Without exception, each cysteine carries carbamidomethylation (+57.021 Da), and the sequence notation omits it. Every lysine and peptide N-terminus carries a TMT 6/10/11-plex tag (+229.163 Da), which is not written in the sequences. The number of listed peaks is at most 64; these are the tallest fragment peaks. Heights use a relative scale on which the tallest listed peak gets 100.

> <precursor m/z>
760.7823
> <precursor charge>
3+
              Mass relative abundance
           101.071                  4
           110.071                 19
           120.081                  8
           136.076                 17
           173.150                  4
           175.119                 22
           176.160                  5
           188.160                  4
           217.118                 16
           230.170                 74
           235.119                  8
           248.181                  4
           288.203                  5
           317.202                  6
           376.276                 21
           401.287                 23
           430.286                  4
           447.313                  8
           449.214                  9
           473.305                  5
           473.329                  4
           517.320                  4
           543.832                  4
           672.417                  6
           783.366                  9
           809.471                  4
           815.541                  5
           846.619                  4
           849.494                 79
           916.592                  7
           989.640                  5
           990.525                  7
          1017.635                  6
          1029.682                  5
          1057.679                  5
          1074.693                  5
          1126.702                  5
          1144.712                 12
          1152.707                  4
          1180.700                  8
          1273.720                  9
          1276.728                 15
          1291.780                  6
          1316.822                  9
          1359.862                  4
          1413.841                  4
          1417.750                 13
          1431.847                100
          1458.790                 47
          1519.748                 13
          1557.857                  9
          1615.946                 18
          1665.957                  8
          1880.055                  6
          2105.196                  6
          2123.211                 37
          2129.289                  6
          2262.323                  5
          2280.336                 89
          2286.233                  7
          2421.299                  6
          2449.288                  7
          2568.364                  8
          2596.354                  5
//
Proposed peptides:
- SLSLSKLEDPHVDIIR - 99%
Modifications: only the fixed ones; Formula: C96[13C]8H176N24[15N]2O30; Error: -0.2 ppm; Bond coverage: 10 of 15; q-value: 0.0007; Protein match: Transmembrane protein 43 (TMEM43, Q9BTV4); Protein positions: 205-220; Organism: Homo sapiens; Observed mass: 2279.325 Da; Order not fixed by the main ion series: L4-K6, L7-E8, P10-H11, V12-D13
Ion assignments: 110.071 (Imm-H), 175.119 (y1), 230.170 (tag ion), 288.203 (y2), 317.202 (b1), 401.287 (y3), 430.286 (b2), 449.214 (int. DPHV), 517.320 (b3), 849.494 (y7), 1074.693 (b6), 1316.822 (b8), 1413.841 (b9-H2O), 1431.847 (b9), 1665.957 (b11), 1880.055 (b13), 2280.336 (parent)

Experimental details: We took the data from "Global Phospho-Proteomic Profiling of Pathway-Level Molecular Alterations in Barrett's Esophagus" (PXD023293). The sample derives from Homo sapiens. Conditions of this sample: material: esophageal biopsy; multiplexed: Barrett's esophagus, paired adjacent normal and non-Barrett's control biopsies. The digest was prepared with trypsin. Instrument = Q Exactive HF-X. Where isotope peaks gave a fragment's charge, it was converted to its singly charged m/z.